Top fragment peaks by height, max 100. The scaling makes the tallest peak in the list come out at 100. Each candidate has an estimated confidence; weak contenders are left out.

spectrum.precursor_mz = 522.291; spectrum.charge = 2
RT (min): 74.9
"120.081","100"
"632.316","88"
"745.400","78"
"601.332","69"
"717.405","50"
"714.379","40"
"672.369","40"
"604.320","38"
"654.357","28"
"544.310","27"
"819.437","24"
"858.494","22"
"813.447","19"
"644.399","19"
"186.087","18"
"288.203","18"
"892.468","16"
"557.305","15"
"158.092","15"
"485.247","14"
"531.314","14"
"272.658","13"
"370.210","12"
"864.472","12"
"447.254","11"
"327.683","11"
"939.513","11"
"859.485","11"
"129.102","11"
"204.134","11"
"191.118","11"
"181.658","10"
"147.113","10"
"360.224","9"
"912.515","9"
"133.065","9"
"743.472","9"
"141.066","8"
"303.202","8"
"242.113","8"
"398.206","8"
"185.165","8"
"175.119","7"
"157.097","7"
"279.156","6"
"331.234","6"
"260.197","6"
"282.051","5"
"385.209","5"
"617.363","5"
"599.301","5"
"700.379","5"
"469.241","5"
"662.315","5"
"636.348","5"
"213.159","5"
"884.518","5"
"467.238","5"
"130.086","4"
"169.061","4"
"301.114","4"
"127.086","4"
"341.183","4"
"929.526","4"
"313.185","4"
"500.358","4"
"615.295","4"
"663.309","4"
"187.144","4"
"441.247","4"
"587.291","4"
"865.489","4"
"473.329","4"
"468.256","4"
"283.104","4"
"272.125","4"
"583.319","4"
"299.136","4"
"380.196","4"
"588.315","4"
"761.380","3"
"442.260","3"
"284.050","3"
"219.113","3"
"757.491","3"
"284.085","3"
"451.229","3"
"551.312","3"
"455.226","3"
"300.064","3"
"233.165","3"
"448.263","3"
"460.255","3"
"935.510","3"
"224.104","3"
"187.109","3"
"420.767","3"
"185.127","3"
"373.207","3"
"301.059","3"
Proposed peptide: NADVLAEALK
Estimated confidence: good
Mods: none
Calculated mass: 1042.5659 Da
Backbone bonds with an ion: 8 of 9
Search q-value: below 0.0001
Source protein: DNA polymerase III subunit gamma/tau (dnaX, P9WNT9)
Position in protein: 482-491
Protein's organism: Mycobacterium tuberculosis
Measured neutral mass: 1042.567 Da
Order not shown by the fragments: A6-E7
What each peak is: 129.102: y1-H2O, 130.086: y1-NH3, 147.113: y1, 158.092: a2, 169.061: b2-NH3, 186.087: b2, 260.197: y2, 283.104: b3-H2O, 284.085: b3-NH3, 301.114: b3, 331.234: y3, 531.314: y5, 644.399: y6, 743.472: y7, 858.494: y8, 929.526: y9
Probably co-isolated: RPSGSFIFAGPSGVGK (3+, m/z 521.95): 204.134: y2, 303.202: y3, 360.224: y4, 447.254: y5, 485.247: b5, 544.310: y6, 601.332: y7, 632.316: b6, 672.369: y8, 745.400: b7, 819.437: y9, 892.468: b8

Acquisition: The sample derives from Mycobacterium tuberculosis H37Rv. The digestion used trypsin. The instrument used was Orbitrap Eclipse.